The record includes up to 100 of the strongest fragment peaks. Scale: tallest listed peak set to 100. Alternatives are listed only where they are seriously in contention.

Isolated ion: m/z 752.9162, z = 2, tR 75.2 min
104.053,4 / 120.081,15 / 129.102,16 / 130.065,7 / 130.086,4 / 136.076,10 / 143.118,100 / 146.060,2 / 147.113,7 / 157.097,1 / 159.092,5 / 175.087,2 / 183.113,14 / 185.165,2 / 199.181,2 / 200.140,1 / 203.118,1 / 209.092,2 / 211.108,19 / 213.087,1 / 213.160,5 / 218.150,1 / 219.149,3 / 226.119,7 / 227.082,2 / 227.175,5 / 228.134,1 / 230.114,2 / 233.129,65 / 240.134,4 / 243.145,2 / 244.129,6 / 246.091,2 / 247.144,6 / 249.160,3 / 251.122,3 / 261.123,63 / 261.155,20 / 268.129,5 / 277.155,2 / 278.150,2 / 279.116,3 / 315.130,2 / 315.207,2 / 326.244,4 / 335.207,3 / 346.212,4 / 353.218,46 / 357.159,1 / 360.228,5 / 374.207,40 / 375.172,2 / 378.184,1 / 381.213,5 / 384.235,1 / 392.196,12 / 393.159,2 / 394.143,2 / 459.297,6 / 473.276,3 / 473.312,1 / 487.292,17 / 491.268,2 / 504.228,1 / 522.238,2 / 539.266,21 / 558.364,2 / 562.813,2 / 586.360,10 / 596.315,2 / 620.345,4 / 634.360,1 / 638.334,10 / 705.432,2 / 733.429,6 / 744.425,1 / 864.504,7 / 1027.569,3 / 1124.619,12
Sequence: [Gln->pyro-Glu]-QVGIPYIIVFMNK [confident]
Monoisotopic mass: 1503.8160 Da
Precursor error: +1.3 ppm
Explained intensity: 50%
Backbone bonds with an ion: 10 of 12
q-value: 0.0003
Protein match: Elongation factor Tu (tuf, A0A191W0Y9)
Taxon: Vibrio anguillarum
Observed mass: 1503.818 Da
Order not shown by the fragments: Q1-V2
Fragment annotation:
y(1) 147.113
y(2) 261.155
y(3) 392.196
y(4) 539.266
y(5) 638.334
y(7) 864.504
y(8) 1027.569
y(9) 1124.619
y(9)++ 562.813
b(2) 211.108
b(3) 268.129
b(4) 381.213
y(1)-H2O 129.102
y(1)-NH3 130.086
y(2)-H2O 243.145
y(2)-NH3 244.129
y(3)-NH3 375.172
y(4)-NH3 522.238
a(2) 183.113
a(3) 240.134
a(4) 353.218
IIV internal 326.244
IVF internal 360.228
IPY internal 374.207
VFM internal 378.184
FMN internal 393.159
IIVF internal 473.312
IPYI internal 487.292
IVFM internal 491.268
PYIIV internal 586.360
PYIIVF internal 733.429
M immonium 104.053
F immonium 120.081
Y immonium 136.076

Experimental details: Species of origin: Vibrio anguillarum. The digest was prepared with trypsin. Peptides were fragmented with HCD and the spectra were recorded on Q Exactive.